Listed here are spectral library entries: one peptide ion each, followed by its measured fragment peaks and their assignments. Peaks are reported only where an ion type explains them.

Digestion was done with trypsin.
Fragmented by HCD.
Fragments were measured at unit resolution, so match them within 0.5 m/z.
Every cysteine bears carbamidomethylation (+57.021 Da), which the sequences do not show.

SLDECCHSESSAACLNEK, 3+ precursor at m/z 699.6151
147.1	5 y1
173.1	100 a2
201.1	12 b2
276.2	6 y2
316.2	4 b3
373.2	6 y3-NH3
390.2	10 y3
391.2	2 y3 isotope
503.3	8 y4
663.3	6 y5
664.4	3 y5 isotope
734.4	8 y6
735.4	3 y6 isotope
805.5	7 y7
892.5	3 y8
948.9	5 y16++
979.6	6 y9
980.5	3 y9 isotope
1005.5	3 y17++
1108.7	3 y10
1109.6	3 y10 isotope
1195.7	9 y11
1196.6	5 y11 isotope
1332.7	3 y12
1333.7	2 y12 isotope
Conf.: 99%

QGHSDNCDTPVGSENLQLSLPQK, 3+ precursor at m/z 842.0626
147.1	8 y1
169.1	37 b2-NH3
275.1	10 y2
323.2	10 b3
372.3	100 y3
373.3	22 y3 isotope
485.4	21 y4
499.2	8 b9-H2O++
508.3	15 b9++ or b5-NH3
525.3	8 b5
572.4	23 y5
573.3	10 y5 isotope
611.3	8 a6
622.2	16 b6-NH3
685.5	14 y6
782.3	13 b7-NH3
796.5	13 y7-NH3
799.4	10 b7
813.5	20 y7
997.4	21 b9-H2O
998.4	30 b9-NH3
999.4	10 b9-NH3 isotope
1015.4	21 b9
1016.5	17 b9 isotope
1040.7	11 y9
1313.9	13 y12
1314.9	11 y12 isotope
Conf.: 99%

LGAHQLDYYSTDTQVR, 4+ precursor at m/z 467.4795
143.1	16 a2
158.1	18 y1-NH3
171.1	25 b2
175.2	64 y1
274.1	43 y2
368.2	20 b7++
379.2	30 b4
385.2	34 y3-NH3
402.3	49 y3
403.2	12 y3 isotope
503.3	100 y4
504.3	35 y4 isotope
507.3	30 b5
618.4	48 y5
619.4	17 y5 isotope
701.4	16 y6-H2O
719.5	20 y6
735.5	66 b7
736.4	32 b7 isotope
788.5	22 y7-H2O or b14-H2O++
898.5	35 b8
899.6	25 b8 isotope
Conf.: 99%

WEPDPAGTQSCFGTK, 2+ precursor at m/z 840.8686
147.1	12 y1
248.1	11 y2
288.2	37 a2
305.2	19 y3
316.1	27 b2
452.3	22 y4
577.3	41 y11++
612.3	19 y5
699.4	47 y6
700.4	17 y6 isotope
810.4	15 y7-NH3
827.5	24 y7
828.5	11 y7 isotope
928.5	24 y8
929.5	13 y8 isotope
985.6	100 y9
986.6	60 y9 isotope
1056.6	37 y10
1057.6	20 y10 isotope
1135.6	13 y11-H2O
1136.6	14 y11-NH3
1153.6	84 y11
1154.6	53 y11 isotope
1268.7	17 y12
1269.6	9 y12 isotope
1365.7	22 y13
1366.8	20 y13 isotope
Conf.: 99%

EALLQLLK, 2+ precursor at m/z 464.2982
102.1	31 a1
129.1	37 y1-H2O
147.1	87 y1
173.1	54 a2
183.1	29 b2-H2O
201.1	32 b2
242.2	100 y2-H2O
260.2	66 y2
296.2	11 b3-H2O
314.2	4 b3
373.3	35 y3
409.2	10 b4-H2O
427.3	4 b4
483.4	21 y4-H2O
501.4	39 y4
614.5	46 y5
727.5	11 y6
Conf.: 99%